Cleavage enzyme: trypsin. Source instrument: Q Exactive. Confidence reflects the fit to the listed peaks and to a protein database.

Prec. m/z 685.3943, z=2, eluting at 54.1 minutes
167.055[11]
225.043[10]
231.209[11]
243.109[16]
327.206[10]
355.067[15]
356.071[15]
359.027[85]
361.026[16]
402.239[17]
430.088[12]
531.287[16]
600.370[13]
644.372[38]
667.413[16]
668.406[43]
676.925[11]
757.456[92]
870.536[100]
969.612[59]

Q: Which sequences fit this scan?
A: ASGGQVILLENLR
Conf.: secure, 99%
Not ruled out: none in contention

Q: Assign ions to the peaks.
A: 243.109 = internal GGQ; 402.239 = y3; 531.287 = y4; 644.372 = y5; 757.456 = y6; 870.536 = y7; 969.612 = y8

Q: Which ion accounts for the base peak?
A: The peak at m/z 870.536 is y7: the last 7 residues (ILLENLR), charge 1+.

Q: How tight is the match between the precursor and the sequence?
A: A theoretical m/z of 685.3935 puts the error at +1.1 ppm.